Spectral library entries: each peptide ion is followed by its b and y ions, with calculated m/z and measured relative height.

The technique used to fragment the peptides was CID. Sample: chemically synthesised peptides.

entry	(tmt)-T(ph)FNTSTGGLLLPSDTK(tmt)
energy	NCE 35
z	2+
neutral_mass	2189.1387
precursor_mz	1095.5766
{376.28, 8} = y1
{477.32, 48} = y2
{558.25, 7} = b2
{586.86, 2} = y9^2
{592.35, 4} = y3
{672.30, 4} = b3
{679.38, 3} = y4
{709.41, 2} = y12^2
{759.93, 2} = y13^2
{773.34, 5} = b4
{776.44, 95} = y5
{816.95, 2} = y14^2
{860.38, 3} = b5
{889.52, 26} = y6
{890.49, 13} = y15^2
{961.42, 8} = b6
{1002.60, 100} = y7
{1018.44, 11} = b7
{1075.47, 4} = b8
{1115.69, 6} = y8
{1172.71, 4} = y9
{1188.55, 9} = b9
{1229.73, 10} = y10
{1301.63, 13} = b10
{1330.78, 6} = y11
{1414.72, 31} = b11
{1417.81, 7} = y12
{1518.86, 3} = y13
{1598.80, 1} = b13
{1632.90, 12} = y14
{1713.83, 9} = b14
{1814.88, 1} = b15

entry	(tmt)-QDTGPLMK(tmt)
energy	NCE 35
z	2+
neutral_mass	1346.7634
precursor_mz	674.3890
{358.23, 24} = b1
{359.23, 20} = y4^2
{376.28, 43} = y1
{473.26, 100} = b2
{507.32, 21} = y2
{574.30, 20} = b3
{620.40, 4} = y3
{631.32, 26} = b4
{717.45, 27} = y4
{728.38, 2} = b5
{774.47, 36} = y5
{841.46, 19} = b6
{875.52, 92} = y6
{972.50, 30} = b7
{990.55, 39} = y7

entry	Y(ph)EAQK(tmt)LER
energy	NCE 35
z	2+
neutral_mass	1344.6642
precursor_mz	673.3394
{304.16, 8} = y2
{373.08, 6} = b2
{387.76, 22} = y4^2
{417.25, 13} = y3
{444.12, 4} = b3
{451.78, 4} = y5^2
{465.22, 3} = b5^2
{487.30, 100} = y6^2
{521.76, 2} = b6^2
{551.82, 8} = y7^2
{572.18, 4} = b4
{586.28, 5} = b7^2
{774.50, 4} = y4
{902.56, 4} = y5
{929.43, 10} = b5
{973.60, 2} = y6
{1042.52, 7} = b6
{1171.56, 9} = b7

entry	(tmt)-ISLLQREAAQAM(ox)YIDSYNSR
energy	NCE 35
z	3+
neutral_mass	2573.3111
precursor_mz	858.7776
{343.25, 12} = b1
{376.19, 19} = y3
{430.29, 6} = b2
{535.33, 6} = b7^2
{543.37, 6} = b3
{570.85, 6} = b8^2
{606.37, 6} = b9^2
{618.27, 12} = y10^2
{626.29, 100} = y5
{656.45, 12} = b4
{670.40, 25} = b10^2
{682.30, 19} = y11^2
{705.92, 31} = b11^2
{741.32, 12} = y6
{753.34, 6} = y13^2
{779.43, 25} = b12^2
{784.51, 12} = b5
{817.86, 19} = y14^2
{917.51, 6} = b14^2
{940.61, 6} = b6
{975.02, 88} = b15^2
{1016.48, 6} = y17^2
{1017.46, 12} = y8
{1018.54, 12} = b16^2
{1100.07, 6} = b17^2
{1116.54, 19} = y19^2
{1140.69, 12} = b8
{1164.50, 6} = y9
{1200.61, 12} = b19^2
{1211.73, 12} = b9

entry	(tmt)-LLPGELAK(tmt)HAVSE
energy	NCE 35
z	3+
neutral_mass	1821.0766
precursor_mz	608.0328
{235.09, 2} = y2
{343.25, 3} = b1
{456.34, 11} = b2
{485.78, 2} = y7^2
{542.26, 21} = y5
{553.39, 26} = b3
{640.92, 100} = b8^2
{683.88, 3} = y11^2
{709.45, 21} = b9^2
{739.46, 21} = b5
{740.42, 11} = y12^2
{744.97, 7} = b10^2
{794.50, 3} = b11^2
{852.54, 5} = b6
{899.51, 3} = y6
{923.58, 3} = b7
{970.55, 3} = y7

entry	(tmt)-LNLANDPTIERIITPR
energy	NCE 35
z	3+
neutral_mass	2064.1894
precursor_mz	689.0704
{570.38, 1} = b3
{598.36, 100} = y10^2
{641.42, 1} = b4
{755.46, 1} = b5
{861.98, 2} = y15^2
{870.49, 37} = b6
{897.52, 1} = b14^2

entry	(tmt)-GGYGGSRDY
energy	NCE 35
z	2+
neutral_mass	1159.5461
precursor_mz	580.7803
{182.08, 1} = y1
{287.19, 3} = b1
{297.11, 4} = y2
{344.21, 4} = b2
{432.73, 31} = b7^2
{453.21, 1} = y3
{490.24, 100} = b8^2
{507.28, 13} = b3
{540.24, 2} = y4
{564.30, 12} = b4
{597.26, 2} = y5
{621.32, 14} = b5
{654.28, 7} = y6
{708.35, 16} = b6
{817.35, 3} = y7
{874.37, 5} = y8

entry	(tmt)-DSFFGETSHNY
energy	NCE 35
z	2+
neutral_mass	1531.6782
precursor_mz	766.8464
{296.12, 2} = y2
{345.20, 4} = b1
{432.23, 2} = b2
{433.18, 4} = y3
{520.22, 2} = y4
{551.24, 1} = y9^2
{579.30, 2} = b3
{619.29, 20} = b9^2
{621.26, 4} = y5
{676.31, 100} = b10^2
{726.37, 13} = b4
{750.31, 6} = y6
{783.39, 2} = b5
{807.33, 3} = y7
{912.43, 9} = b6
{954.40, 4} = y8
{1013.48, 9} = b7
{1100.51, 14} = b8
{1101.46, 6} = y9
{1188.50, 3} = y10
{1237.57, 3} = b9

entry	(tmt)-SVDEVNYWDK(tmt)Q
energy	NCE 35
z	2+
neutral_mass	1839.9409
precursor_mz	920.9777
{317.20, 9} = b1
{416.27, 15} = b2
{504.33, 91} = y2
{531.30, 74} = b3
{591.31, 4} = y7^2
{619.36, 20} = y3
{655.83, 2} = y8^2
{660.34, 28} = b4
{759.41, 30} = b5
{762.88, 28} = y10^2
{805.44, 39} = y4
{847.94, 65} = b10^2
{873.45, 28} = b6
{968.50, 30} = y5
{1036.51, 26} = b7
{1082.55, 35} = y6
{1181.62, 13} = y7
{1222.59, 4} = b8
{1310.66, 76} = y8
{1337.62, 100} = b9
{1425.68, 9} = y9
{1524.75, 4} = y10

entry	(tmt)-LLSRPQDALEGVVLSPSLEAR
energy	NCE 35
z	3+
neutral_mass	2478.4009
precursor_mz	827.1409
{246.16, 12} = y2
{336.69, 2} = y6^2
{343.25, 8} = b1
{462.80, 4} = b6^2
{543.37, 4} = b3
{575.31, 4} = y5
{672.37, 2} = y6
{676.89, 86} = b10^2
{759.40, 84} = y7
{796.52, 10} = b5
{804.47, 100} = b13^2
{861.01, 57} = b14^2
{872.48, 86} = y8
{890.98, 4} = y17^2
{904.53, 39} = b15^2
{924.58, 2} = b6
{971.55, 73} = y9
{996.57, 6} = b17^2
{1012.54, 12} = y19^2
{1039.61, 10} = b7
{1069.08, 14} = y20^2
{1070.62, 12} = y10
{1110.65, 6} = b8
{1117.63, 31} = b19^2
{1127.64, 59} = y11
{1153.15, 10} = b20^2
{1223.73, 6} = b9
{1256.68, 14} = y12
{1352.77, 8} = b10
{1369.77, 4} = y13
{1409.80, 6} = b11
{1440.81, 43} = y14
{1508.86, 10} = b12
{1607.93, 6} = b13
{1721.02, 4} = b14
{1780.94, 4} = y17
{1808.05, 4} = b15

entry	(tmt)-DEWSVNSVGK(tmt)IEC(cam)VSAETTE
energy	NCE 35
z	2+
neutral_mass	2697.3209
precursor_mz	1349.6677
{474.24, 23} = b2
{637.27, 1} = y6
{660.32, 25} = b3
{747.35, 30} = b4
{748.38, 6} = y11^2
{780.92, 30} = b10^2
{837.47, 31} = b11^2
{846.42, 28} = b5
{896.37, 2} = y8
{901.99, 50} = b12^2
{960.46, 40} = b6
{976.50, 1} = y16^2
{982.00, 82} = b13^2
{1025.41, 2} = y9
{1031.54, 91} = b14^2
{1047.49, 31} = b7
{1075.05, 49} = b15^2
{1110.57, 28} = b16^2
{1113.05, 1} = y18^2
{1146.56, 28} = b8
{1175.09, 100} = b17^2
{1177.57, 4} = y19^2
{1203.58, 54} = b9
{1225.62, 64} = b18^2
{1276.14, 15} = b19^2
{1495.75, 9} = y11
{1552.77, 54} = y12
{1560.84, 37} = b10
{1651.84, 13} = y13
{1673.93, 27} = b11
{1738.87, 17} = y14
{1802.97, 23} = b12
{1852.92, 21} = y15
{1951.98, 6} = y16
{1963.00, 3} = b13